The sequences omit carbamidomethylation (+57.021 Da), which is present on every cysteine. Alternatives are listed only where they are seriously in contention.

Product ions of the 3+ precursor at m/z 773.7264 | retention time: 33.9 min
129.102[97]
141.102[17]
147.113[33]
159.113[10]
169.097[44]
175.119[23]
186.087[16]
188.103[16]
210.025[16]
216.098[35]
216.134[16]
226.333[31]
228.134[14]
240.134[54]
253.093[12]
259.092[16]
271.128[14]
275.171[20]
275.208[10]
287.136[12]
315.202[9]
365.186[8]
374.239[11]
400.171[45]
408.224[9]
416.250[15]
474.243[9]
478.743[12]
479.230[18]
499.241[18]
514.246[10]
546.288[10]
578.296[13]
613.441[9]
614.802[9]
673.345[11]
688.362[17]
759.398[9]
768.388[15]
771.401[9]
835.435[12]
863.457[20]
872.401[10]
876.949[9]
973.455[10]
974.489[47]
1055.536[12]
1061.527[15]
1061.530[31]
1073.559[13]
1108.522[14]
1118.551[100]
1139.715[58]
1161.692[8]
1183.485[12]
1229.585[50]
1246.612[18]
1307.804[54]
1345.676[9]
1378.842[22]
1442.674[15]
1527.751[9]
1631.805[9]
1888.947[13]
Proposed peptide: NTSKGTVTGQVQGPEEKVNSMK (99%)
Mods: none | Elemental formula: C95H163N29O36S | Error: +1.6 ppm | Share of listed intensity explained: 44% | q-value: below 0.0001 | Source protein: Acylphosphatase-2 (Acyp2, P35745) | Position in protein: 40-61 | Measured neutral mass: 2318.157 Da | Order not fixed by the main ion series: N1-T2, S3-K4, G5-V7, T8-Q10, P14-E15, E16-K17, S20-M21
Ion assignments: 1118.551 = y10, 129.102 = y1-18, 1229.585 = y11-17, 974.489 = b10, 216.098 = b2, 147.113 = y1, 1061.530 = y9, 1246.612 = y11, 479.230 = y4, 688.362 = b7, 188.103 = a2, 578.296 = y5, 1073.559 = b11, 1888.947 = y18, 835.435 = y7, 478.743 = b10-18^2, 287.136 = TGQ internal, 673.345 = y12^2, 1631.805 = y15, 614.802 = y11-18^2, 771.401 = b8-18, 1345.676 = y12, 365.186 = y3

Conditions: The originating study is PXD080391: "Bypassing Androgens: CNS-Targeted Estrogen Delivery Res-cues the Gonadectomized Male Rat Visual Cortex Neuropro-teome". The biological material was derived from Rattus norvegicus. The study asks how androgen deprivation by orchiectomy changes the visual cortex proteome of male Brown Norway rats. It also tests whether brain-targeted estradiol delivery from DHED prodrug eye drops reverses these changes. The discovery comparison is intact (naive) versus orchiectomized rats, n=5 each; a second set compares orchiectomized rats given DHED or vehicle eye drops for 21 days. Cleaved with trypsin. MS used: Orbitrap Exploris 480.